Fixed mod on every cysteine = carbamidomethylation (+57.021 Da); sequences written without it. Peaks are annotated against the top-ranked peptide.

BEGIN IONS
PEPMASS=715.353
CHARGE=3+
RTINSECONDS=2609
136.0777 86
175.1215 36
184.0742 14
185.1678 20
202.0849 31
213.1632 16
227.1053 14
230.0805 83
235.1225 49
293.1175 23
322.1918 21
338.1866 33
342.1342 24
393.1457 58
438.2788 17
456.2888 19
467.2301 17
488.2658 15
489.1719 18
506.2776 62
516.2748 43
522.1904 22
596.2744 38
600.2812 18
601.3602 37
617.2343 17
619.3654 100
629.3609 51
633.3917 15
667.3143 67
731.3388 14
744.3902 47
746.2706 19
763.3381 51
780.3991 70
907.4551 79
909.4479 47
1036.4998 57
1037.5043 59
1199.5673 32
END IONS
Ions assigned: 136.0777: Y immonium; 175.1215: y1; 227.1053: int PE; 235.1225: b2; 293.1175: int EY; 338.1866: y2; 342.1342: int PED; 467.2301: y3; 488.2658: b5-H2O; 489.1719: int PEDM[Oxidation]; 506.2776: b5; 596.2744: y4; 601.3602: b6-H2O; 617.2343: int PEDM[Oxidation]Q; 619.3654: b6; 667.3143: y5; 731.3388: y12-CH4SO++; 763.3381: y12++; 780.3991: y6; 909.4479: y7; 1037.5043: y8
First choice: PHTVAIPEDM[Oxidation]QELAEEYR
Confidence: 98%
Mods: oxidation on M10 | Elemental formula: C92H142N24O33S | Theoretical neutral mass: 2142.9892 Da | Cleavages seen: 11 of 17 | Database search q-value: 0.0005 | Protein's organism: Brochothrix thermosphacta | Measured neutral mass: 2143.037 Da | Stretches of unproven order: P1-H2, T3-A5, P7-M10

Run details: The sample: material: bacterial cells; medium: meat simulation medium; time: exponential growth phase. Protease for the digest: trypsin. Precursors were fragmented using HCD; instrument: Q Exactive HF-X.